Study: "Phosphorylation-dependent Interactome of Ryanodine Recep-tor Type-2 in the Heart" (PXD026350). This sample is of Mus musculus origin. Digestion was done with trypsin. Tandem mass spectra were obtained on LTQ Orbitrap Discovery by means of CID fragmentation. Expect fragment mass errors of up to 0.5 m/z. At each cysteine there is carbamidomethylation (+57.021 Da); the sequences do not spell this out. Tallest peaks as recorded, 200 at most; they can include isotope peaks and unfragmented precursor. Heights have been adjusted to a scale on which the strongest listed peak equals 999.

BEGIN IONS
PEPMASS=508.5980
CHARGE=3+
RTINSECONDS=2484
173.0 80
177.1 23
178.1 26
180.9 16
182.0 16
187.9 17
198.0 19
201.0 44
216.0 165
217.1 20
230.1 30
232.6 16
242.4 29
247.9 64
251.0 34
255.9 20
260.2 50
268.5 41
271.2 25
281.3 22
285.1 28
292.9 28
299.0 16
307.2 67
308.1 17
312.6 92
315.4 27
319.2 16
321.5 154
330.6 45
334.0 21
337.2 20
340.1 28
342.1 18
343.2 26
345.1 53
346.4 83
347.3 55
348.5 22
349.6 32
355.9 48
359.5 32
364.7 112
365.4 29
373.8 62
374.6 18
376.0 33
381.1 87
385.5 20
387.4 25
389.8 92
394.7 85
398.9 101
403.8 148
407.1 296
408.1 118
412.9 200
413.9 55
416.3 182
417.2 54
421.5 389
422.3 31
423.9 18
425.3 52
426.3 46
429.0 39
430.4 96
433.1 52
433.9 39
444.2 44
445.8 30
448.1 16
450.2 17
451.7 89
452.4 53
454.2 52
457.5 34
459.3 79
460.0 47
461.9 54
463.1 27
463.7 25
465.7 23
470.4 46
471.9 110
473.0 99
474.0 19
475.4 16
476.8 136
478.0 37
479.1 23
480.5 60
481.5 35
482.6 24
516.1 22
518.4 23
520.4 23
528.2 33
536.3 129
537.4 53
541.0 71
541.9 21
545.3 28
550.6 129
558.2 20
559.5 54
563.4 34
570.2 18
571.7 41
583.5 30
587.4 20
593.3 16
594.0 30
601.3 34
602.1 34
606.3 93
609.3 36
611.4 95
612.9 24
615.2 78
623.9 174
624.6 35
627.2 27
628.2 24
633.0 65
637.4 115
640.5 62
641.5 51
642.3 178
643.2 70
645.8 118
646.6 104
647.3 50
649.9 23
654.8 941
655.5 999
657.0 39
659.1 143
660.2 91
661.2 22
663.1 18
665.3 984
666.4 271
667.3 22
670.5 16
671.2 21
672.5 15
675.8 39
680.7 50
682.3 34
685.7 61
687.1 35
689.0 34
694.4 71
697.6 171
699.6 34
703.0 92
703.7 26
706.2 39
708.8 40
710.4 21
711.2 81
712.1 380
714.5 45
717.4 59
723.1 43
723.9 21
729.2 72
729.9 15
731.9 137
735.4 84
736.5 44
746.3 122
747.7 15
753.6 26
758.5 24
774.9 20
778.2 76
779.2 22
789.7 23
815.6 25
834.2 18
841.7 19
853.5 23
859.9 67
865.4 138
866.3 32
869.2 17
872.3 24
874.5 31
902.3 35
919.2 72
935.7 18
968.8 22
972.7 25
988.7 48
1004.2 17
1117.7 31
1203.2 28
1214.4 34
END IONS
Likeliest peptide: TNSRAESLEEFIK
How sure: almost certain
Molecular formula: C65H106N18O24
Precursor error: +6.2 ppm
Explained intensity: 35%
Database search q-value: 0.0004
From protein: Laminin subunit alpha-2 (Lama2, Q60675)
Residues: 1667-1679
Protein's organism: Mus musculus
Peak annotations:
  216.0 b2
  260.2 y2
  364.7 b7-18(2+)
  389.8 y6(2+)
  407.1 y3
  421.5 b8-18(2+) or b8-17(2+)
  430.4 b8(2+)
  536.3 y4
  537.4 y4 M+1
  611.4 y10(2+)
  623.9 b11-18(2+)
  645.8 y11-18(2+)
  654.8 y11(2+)
  659.1 b6
  665.3 y5
  666.4 y5 M+1
  703.0 y12-18(2+)
  712.1 y12(2+)
  746.3 b7
  865.4 y7
  866.3 y7 M+1